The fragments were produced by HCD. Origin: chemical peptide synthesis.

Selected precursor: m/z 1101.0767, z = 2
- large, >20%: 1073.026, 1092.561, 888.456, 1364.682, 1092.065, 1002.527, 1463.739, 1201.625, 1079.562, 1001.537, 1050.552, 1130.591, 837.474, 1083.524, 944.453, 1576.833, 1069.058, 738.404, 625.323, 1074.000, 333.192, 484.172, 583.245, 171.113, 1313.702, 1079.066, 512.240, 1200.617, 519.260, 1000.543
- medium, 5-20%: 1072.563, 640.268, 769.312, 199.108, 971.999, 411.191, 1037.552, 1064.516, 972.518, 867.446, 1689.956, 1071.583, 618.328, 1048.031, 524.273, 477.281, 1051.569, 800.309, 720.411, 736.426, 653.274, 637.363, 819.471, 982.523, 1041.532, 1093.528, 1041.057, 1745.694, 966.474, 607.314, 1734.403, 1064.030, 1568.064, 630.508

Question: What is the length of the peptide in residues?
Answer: 20 residues long.

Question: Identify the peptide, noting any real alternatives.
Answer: TPPTDIIVYAELPNAESRSK
How sure: secure, 99%

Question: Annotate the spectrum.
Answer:
y4	477.28
y8	888.46
y9	1001.54
y10	1130.59
y11	1201.63
y12	1364.68
y13	1463.74
y14	1576.83
y19(2+)	1050.55
b2	199.11
b5	512.24
b6	625.32
b7	738.40
b8	837.47
b9	1000.54
b10	1071.58
b11	1200.62
b12	1313.70
y19-H2O(2+)	1041.53
b6-H2O	607.31
b8-H2O	819.47
b9-H2O	982.52
a2	171.11
precursor-H2O(2+)	1092.07
precursor-NH3(2+)	1092.56
internal-PPTD	411.19
internal-PPTDI	524.27

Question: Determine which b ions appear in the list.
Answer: b2, b5, b6, b7, b8, b9, b10, b11 and b12.

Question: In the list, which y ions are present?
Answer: y4, y8, y9, y10, y11, y12, y13, y14 and y19.

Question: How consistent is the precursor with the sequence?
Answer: The computed m/z is 1101.0761; the error is therefore +0.6 ppm.